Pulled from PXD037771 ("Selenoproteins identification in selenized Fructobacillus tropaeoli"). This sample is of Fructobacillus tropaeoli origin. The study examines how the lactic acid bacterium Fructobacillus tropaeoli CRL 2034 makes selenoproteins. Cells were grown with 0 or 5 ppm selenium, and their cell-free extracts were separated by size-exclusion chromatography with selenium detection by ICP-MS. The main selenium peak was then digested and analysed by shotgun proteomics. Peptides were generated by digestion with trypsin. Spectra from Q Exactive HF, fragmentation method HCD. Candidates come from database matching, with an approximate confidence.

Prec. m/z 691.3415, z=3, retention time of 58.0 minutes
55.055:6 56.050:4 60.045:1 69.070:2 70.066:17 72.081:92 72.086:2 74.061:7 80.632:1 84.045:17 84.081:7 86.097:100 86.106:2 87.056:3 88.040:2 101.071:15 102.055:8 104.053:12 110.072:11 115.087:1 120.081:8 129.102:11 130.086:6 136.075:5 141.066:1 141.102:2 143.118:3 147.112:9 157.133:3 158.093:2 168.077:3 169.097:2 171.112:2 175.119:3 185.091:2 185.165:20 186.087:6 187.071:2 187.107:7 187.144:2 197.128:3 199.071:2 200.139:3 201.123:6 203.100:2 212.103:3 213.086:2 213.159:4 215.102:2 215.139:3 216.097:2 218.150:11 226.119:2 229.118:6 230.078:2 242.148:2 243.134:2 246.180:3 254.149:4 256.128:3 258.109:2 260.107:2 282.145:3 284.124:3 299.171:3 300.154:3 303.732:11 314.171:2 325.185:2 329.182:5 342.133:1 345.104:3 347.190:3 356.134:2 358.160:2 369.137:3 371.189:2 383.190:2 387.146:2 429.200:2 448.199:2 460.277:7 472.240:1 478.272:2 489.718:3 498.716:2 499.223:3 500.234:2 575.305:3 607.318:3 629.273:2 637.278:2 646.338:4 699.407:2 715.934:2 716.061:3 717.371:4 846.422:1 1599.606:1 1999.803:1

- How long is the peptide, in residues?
  Length: 19 residues.

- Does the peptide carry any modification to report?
  The answer is no.

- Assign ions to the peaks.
  147.11,y(1) +K
74.06,y(1)^2
218.15,y(2) +A
347.19,y(3) +E
460.28,y(4) +L
575.31,y(5) +D
646.34,y(6) +A
717.37,y(7) +A
846.42,y(8) +E
186.09,b(2) +QG
299.17,b(3) +I
129.10,y(1)-H2O
130.09,y(1)-NH3
200.14,y(2)-H2O
201.12,y(2)-NH3
329.18,y(3)-H2O
168.08,b(2)-H2O
282.15,b(3)-NH3
637.28,b(6)-NH3
448.20,b(8)-H2O^2
498.72,b(9)-H2O^2
499.22,b(9)-NH3^2
101.07,a(1)
158.09,a(2)
143.12,GI-CO internal
171.11,GI internal
185.17,LV-CO internal
187.07,AD internal
187.14,TL-CO internal
197.13,TL-H2O internal
213.16,LV internal
215.14,TL internal
229.12,VE internal
243.13,LE internal
258.11,AAD internal
260.11,MQ internal
300.15,VEA internal
314.17,LEA internal
358.16,DLE internal
429.20,ADLE internal
60.05,S immonium
72.08,V immonium
84.05,E-H2O immonium
84.08,K-NH3 immonium
86.10,L/I immonium
88.04,D immonium
102.06,E immonium
104.05,M immonium
110.07,H immonium

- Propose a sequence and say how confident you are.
  QGISMHMQTLVEAADLEAK (high)